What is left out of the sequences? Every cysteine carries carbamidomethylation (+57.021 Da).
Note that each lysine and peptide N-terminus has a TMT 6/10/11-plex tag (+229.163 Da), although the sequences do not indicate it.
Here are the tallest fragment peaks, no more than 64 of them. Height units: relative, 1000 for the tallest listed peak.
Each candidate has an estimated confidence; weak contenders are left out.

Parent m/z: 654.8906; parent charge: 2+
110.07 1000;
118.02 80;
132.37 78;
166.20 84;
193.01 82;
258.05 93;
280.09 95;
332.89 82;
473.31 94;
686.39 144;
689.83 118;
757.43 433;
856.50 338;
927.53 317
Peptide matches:
- DLVEAVAHIL 0.75
Ions assigned: b4 686.39 | b5 757.43 | b6 856.50 | b7 927.53 | H immonium 110.07

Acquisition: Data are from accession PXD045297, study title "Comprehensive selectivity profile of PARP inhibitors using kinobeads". Material from Homo sapiens was analysed. Conditions of this sample: material: lysate mix of HEK293, K-562, HepG2 cells and placenta; method: kinobeads pull-down, TMT labelled. The proteins underwent trypsin digestion.